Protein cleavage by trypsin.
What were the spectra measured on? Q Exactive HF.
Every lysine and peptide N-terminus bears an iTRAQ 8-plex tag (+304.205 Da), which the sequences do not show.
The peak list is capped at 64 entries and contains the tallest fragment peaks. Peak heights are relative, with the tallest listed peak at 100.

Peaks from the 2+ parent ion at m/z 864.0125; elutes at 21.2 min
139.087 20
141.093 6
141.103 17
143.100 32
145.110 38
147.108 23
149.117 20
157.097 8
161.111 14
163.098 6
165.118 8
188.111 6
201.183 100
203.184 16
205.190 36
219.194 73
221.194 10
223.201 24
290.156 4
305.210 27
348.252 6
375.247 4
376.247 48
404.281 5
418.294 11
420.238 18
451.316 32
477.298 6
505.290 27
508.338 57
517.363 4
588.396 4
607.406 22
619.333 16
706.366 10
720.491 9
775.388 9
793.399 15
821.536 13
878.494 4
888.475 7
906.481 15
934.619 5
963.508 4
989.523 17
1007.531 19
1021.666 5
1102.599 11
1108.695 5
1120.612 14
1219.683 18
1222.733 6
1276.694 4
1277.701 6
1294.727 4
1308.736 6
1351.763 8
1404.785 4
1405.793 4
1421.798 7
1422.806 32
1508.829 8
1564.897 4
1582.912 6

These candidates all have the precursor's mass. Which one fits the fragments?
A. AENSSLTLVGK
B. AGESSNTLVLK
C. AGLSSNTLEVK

AENSSLTLVGK, candidate A. Matching the b and y ions to the spectrum gives 20 for A, 5 for B and 5 for C.

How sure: very high
Explained peaks:
451.32,y1
508.34,y2
607.41,y3
720.49,y4
821.54,y5
934.62,y6
1021.67,y7
1108.70,y8
1222.73,y9
1351.76,y10
376.25,b1
505.29,b2
619.33,b3
706.37,b4
793.40,b5
906.48,b6
1007.53,b7
1120.61,b8
1219.68,b9
1276.69,b10
775.39,b5-H2O
888.48,b6-H2O
989.52,b7-H2O
1102.60,b8-H2O
348.25,a1
477.30,a2
305.21,whole tag
1277.70,b10 M+1